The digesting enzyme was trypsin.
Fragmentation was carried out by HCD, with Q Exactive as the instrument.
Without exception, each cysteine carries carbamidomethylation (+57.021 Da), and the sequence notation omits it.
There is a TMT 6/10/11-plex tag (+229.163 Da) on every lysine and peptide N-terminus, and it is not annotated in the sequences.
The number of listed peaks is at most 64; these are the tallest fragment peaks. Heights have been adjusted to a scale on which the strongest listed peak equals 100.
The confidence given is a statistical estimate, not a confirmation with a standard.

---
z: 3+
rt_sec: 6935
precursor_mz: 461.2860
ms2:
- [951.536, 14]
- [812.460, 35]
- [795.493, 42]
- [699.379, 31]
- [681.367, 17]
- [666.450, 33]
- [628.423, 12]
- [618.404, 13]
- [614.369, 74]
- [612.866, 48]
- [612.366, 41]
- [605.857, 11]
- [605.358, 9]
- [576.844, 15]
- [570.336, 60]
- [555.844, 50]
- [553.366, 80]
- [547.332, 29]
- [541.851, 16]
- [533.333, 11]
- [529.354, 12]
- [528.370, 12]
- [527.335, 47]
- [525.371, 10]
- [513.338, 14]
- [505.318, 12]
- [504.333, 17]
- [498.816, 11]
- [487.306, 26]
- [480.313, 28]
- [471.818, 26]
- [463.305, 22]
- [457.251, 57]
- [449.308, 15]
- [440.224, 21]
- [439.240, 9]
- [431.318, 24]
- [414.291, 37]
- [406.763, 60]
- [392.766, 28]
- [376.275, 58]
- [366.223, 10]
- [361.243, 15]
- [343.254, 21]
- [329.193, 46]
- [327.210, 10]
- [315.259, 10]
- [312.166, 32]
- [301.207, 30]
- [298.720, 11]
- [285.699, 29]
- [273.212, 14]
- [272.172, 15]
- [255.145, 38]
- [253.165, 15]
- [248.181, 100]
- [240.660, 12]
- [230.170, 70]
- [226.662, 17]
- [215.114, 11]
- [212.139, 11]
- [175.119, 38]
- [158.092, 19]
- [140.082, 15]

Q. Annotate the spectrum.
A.
175.119,y1+
272.172,y2+
329.193,y3+
457.251,y4+
570.336,y5+
699.379,y6+
812.460,y7+
301.207,b1+
414.291,b2+
285.699,b3++
406.763,b5++
463.305,b6++
527.335,b7++
555.844,b8++
158.092,y1-NH3+
255.145,y2-NH3+
312.166,y3-NH3+
439.240,y4-H2O+
440.224,y4-NH3+
681.367,y6-H2O+
951.536,y8-NH3+
553.366,b3-NH3+
666.450,b4-NH3+
795.493,b5-NH3+
547.332,b8-NH3++
273.212,a1+
230.170,tag ion

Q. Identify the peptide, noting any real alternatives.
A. AIRLELQGPR, 99%

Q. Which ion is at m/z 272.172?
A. The peak at m/z 272.172 is y2+: the last 2 residues (PR), charge 1+.